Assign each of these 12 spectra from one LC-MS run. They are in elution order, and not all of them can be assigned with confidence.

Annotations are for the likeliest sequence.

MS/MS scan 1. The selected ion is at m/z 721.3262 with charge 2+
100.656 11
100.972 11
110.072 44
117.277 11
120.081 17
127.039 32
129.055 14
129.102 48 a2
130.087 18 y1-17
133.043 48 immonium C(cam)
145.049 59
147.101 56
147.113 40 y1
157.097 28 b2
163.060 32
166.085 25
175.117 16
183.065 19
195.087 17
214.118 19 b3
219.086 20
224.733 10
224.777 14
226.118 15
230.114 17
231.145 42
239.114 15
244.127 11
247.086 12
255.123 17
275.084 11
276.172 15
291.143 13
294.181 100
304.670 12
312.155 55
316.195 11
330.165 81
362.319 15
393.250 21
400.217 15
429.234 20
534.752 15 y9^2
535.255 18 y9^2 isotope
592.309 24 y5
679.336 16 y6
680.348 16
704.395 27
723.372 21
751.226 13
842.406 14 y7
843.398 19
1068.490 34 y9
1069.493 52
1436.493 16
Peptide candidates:
1) VGGC(cam)PEYSPYGQK - 99%
Modified residues: carbamidomethylation on C4
Molecular formula: C63H92N16O21S
Calculated monoisotopic mass: 1440.6344 Da
Protein's organism: Chlamydomonas reinhardtii
Order taken from the database: V1-G2, P5-E6, P9-Q12

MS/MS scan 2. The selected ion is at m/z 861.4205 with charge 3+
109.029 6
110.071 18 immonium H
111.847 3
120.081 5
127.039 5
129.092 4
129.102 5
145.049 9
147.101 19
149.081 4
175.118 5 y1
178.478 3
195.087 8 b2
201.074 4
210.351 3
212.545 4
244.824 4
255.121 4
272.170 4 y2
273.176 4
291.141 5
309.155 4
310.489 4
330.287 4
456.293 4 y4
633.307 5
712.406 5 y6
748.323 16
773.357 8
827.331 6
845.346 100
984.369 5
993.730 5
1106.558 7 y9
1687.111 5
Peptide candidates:
1) HGQSYSELAGSSTAVEQHQQLAPR selected as M+1 - 90%
Modified residues: none
Molecular formula: C108H169N35O39
Calculated monoisotopic mass: 2580.2317 Da
Protein's organism: Chlamydomonas reinhardtii
Order taken from the database: H1-G2, Q3-V15, E16-H18, L21-A22

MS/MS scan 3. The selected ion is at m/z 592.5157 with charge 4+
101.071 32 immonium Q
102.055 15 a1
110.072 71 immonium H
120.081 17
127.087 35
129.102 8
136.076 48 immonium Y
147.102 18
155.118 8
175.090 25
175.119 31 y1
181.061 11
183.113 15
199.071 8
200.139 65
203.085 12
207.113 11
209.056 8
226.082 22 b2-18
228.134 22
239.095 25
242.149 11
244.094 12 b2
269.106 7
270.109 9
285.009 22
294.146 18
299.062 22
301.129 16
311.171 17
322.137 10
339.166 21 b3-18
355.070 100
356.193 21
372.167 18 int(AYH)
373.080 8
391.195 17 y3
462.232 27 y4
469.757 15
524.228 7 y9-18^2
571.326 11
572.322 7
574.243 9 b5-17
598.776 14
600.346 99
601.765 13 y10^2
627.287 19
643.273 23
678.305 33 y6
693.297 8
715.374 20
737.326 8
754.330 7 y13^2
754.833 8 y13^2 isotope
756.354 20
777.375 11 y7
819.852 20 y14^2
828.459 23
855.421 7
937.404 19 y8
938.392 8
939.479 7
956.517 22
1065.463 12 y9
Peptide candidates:
1) ENIAYHMAYAHQC(cam)VSEASER selected as M+1 - 99%
Modified residues: carbamidomethylation on C13
Molecular formula: C99H148N30O34S2
Calculated monoisotopic mass: 2365.0216 Da
Order taken from the database: E1-N2, I3-H6, A8-A10, S15-E16, S18-E19

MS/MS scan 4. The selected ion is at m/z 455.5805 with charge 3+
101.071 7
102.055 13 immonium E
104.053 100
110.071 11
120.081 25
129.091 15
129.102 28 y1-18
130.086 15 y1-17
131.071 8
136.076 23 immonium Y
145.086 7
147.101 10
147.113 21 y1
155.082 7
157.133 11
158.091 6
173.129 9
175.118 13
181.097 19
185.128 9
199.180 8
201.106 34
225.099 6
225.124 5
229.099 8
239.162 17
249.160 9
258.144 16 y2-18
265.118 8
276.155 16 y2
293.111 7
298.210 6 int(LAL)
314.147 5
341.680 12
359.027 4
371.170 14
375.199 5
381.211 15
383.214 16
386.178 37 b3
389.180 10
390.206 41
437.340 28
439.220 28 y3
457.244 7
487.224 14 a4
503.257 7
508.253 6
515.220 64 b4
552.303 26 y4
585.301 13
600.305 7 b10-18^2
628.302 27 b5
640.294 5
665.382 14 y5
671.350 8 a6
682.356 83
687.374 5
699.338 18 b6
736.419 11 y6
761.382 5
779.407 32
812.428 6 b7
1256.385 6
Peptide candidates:
1) RNDELALLYEK selected as M+1 - 99%
Modified residues: none
Molecular formula: C60H98N16O20
Calculated monoisotopic mass: 1362.7143 Da
Protein's organism: Chlamydomonas reinhardtii
Order taken from the database: R1-D3

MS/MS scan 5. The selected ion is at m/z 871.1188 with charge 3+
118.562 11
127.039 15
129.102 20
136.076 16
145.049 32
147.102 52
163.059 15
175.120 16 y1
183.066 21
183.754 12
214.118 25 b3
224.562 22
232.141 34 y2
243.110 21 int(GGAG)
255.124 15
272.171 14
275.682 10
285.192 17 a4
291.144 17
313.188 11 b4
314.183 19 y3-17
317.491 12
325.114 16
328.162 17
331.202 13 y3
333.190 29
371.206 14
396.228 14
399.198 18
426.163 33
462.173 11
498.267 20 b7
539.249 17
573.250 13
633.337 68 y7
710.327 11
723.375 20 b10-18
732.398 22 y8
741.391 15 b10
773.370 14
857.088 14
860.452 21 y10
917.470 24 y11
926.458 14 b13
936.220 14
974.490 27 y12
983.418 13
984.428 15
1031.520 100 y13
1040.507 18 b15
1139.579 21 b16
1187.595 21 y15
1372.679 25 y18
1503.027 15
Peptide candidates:
1) AAAVGGAGSVAGGGGVVGGAGVGGGGAVGSGTVGR selected as M+1 - 99%
Modified residues: none
Molecular formula: C106H180N38O39
Calculated monoisotopic mass: 2609.3270 Da
Order taken from the database: G5-A7, G8-V10, A11-G13, G18-A20, G21-V22, G26-A27, G29-T32

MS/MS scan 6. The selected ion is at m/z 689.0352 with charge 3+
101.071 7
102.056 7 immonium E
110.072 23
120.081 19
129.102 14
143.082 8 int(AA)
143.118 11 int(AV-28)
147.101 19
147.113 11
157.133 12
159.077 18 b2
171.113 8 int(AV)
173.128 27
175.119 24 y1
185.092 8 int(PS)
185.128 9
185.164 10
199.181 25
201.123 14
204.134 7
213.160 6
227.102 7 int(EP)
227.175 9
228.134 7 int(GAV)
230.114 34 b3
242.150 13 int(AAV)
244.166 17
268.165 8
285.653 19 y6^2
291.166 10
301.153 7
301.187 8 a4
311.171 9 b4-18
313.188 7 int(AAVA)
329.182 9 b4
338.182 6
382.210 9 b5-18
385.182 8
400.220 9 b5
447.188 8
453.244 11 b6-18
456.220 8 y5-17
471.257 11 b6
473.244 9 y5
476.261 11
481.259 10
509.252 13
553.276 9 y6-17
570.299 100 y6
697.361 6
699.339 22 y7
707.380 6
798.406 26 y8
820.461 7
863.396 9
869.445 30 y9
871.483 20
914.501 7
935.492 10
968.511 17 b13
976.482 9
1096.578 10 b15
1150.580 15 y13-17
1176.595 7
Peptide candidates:
1) SAAVAAVAAAGGAGAVAVEPPSGGR selected as M+1 - 99%
Modified residues: none
Molecular formula: C87H146N28O30
Calculated monoisotopic mass: 2063.0760 Da
Protein's organism: Chlamydomonas reinhardtii
Order taken from the database: S1-A2, V7-A13, G14-A15, P21-G24

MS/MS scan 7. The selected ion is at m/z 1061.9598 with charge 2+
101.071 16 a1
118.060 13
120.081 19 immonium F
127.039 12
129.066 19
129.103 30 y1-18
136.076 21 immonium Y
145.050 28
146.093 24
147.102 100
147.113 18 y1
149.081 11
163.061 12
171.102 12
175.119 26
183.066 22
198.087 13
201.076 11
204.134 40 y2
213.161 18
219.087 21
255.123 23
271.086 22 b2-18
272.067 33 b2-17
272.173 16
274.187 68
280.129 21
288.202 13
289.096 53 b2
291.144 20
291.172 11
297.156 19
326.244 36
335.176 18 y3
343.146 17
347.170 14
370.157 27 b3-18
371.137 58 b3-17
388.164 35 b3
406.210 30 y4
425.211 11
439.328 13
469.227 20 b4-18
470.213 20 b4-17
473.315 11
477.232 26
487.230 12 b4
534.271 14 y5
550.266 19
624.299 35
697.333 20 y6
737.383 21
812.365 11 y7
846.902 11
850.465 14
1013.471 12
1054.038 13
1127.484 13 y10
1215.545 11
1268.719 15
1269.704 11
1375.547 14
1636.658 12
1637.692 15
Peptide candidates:
1) QC(cam)VVFNC(cam)SDSLDYQAMGK selected as M+1 - 80%
2) QC(cam)VVFN(deam)C(cam)SDSLDYQAMGK - 15%
The 1 Da shift has two readings: isotope or deamidation.

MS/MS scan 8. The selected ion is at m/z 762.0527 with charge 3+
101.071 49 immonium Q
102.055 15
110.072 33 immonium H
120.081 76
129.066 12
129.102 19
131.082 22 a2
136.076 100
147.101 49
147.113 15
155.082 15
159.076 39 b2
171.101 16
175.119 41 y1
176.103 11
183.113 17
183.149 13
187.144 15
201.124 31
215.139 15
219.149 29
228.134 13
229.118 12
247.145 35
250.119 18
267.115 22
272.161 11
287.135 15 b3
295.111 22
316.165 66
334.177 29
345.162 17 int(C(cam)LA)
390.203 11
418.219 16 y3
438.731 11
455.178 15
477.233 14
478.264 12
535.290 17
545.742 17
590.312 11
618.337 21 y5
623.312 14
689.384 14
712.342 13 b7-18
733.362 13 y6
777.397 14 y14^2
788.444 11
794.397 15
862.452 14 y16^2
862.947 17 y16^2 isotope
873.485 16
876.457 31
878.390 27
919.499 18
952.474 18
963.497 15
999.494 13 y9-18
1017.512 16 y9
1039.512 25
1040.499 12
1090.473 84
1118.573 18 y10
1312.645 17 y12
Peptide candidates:
1) TGQC(cam)LAVLQGHTNAVDTVGWR selected as M+1 - 99%
Modified residues: carbamidomethylation on C4
Molecular formula: C97H155N31O31S
Calculated monoisotopic mass: 2282.1226 Da
Protein's organism: Chlamydomonas reinhardtii
Order taken from the database: T1-G2, C4-L5, A6-V7, L8-Q9, G10-H11, N13-V15, T17-V18, G19-W20

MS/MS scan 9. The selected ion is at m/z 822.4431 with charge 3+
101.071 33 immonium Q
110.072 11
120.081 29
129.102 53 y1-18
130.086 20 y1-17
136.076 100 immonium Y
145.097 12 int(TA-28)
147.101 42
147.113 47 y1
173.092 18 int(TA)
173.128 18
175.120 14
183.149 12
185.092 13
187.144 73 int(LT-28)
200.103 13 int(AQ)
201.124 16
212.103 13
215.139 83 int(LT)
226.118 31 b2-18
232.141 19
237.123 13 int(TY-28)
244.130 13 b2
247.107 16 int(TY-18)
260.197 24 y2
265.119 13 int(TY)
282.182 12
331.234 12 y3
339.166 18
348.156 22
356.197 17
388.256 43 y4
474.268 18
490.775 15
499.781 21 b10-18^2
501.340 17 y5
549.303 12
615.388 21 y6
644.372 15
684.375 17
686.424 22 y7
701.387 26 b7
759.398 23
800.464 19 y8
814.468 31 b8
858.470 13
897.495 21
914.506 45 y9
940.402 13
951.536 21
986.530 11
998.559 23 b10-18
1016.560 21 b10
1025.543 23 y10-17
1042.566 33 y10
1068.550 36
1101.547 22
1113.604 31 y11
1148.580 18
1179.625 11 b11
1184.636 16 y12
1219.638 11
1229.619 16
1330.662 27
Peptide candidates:
1) KDLTATALTTYTAAQNNANLGALK selected as M+1 - 99%
Modified residues: none
Molecular formula: C106H178N30O37
Calculated monoisotopic mass: 2463.2969 Da
Protein's organism: Chlamydomonas reinhardtii
Order taken from the database: K1-D2, L3-A7

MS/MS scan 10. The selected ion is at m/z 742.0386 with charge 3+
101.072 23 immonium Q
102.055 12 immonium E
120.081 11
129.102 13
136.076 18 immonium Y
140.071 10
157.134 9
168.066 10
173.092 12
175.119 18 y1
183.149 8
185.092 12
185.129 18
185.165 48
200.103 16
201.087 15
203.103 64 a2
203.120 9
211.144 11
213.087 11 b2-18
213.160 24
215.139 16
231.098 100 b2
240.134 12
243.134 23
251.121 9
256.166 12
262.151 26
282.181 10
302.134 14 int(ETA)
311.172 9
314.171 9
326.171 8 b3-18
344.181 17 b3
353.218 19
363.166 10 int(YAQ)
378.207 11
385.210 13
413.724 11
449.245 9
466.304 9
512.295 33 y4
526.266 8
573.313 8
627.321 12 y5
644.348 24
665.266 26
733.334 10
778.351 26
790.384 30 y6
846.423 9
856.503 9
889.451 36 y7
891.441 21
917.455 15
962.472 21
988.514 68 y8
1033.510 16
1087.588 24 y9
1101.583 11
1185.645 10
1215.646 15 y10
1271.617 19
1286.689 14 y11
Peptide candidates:
1) TELETAEYAQVVVYDHVTR selected as M+1 - 99%
Modified residues: none
Molecular formula: C98H151N25O34
Calculated monoisotopic mass: 2222.0855 Da
Protein's organism: Chlamydomonas reinhardtii
Order taken from the database: T1-E2, E4-Y8, H16-T18

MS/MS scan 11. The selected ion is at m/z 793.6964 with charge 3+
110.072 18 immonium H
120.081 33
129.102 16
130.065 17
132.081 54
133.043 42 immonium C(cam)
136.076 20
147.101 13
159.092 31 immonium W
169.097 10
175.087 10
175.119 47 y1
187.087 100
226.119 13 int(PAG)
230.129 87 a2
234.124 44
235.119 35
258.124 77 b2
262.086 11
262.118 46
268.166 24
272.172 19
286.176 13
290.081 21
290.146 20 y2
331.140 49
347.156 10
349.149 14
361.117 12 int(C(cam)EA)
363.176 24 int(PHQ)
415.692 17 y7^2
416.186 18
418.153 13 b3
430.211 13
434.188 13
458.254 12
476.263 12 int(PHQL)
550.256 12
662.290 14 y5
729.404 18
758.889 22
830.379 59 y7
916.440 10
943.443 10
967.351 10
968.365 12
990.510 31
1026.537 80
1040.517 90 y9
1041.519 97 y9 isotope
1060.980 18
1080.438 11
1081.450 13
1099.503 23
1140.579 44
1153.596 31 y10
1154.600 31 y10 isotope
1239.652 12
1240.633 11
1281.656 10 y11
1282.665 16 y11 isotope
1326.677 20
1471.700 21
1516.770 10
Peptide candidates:
1) AWC(cam)EADEPHQLPLPAGWEDR selected as M+2 - 85%
Modified residues: carbamidomethylation on C3
Molecular formula: C105H149N29O33S
Calculated monoisotopic mass: 2376.0593 Da
Protein's organism: Chlamydomonas reinhardtii
Order taken from the database: A1-W2, E4-H9, P12-L13, P14-A15, G16-E18

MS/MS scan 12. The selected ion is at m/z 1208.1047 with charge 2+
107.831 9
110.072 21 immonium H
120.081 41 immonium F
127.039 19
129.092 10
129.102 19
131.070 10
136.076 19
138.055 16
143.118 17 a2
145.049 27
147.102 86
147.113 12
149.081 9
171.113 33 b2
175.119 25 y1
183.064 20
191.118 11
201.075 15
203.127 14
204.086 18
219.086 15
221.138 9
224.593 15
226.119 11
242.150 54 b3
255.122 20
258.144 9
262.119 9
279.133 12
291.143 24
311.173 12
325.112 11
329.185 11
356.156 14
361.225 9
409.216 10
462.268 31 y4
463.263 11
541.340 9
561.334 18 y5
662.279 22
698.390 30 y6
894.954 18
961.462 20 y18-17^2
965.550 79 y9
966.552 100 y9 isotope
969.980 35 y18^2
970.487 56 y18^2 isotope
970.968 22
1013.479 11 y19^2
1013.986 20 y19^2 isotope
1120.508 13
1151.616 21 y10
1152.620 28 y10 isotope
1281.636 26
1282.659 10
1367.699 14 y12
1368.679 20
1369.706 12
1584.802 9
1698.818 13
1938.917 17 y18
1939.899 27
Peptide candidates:
1) GLAFSPGSN(deam)SQSEWPGLHVSSIR selected as M+1 - 40%
2) GLAFSPGSNSQ(deam)SEWPGLHVSSIR selected as M+1 - 40%
3) GLAFSPGSNSQSEWPGLHVSSIR selected as M+2 - 10%
The 1 Da shift has two readings: isotope or deamidation.
Protein's organism: Chlamydomonas reinhardtii

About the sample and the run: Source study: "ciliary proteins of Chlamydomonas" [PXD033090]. Sampled organism(s): Chlamydomonas reinhardtii. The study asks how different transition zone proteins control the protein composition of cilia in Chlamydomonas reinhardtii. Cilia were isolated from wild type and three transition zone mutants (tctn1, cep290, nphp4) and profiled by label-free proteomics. Recorded for this sample: strain: 21gr (CC-1690, mt+); genotype: wild type; material: cilia. Enzyme: trypsin. Tandem mass spectra were obtained on Q Exactive HF by means of HCD fragmentation.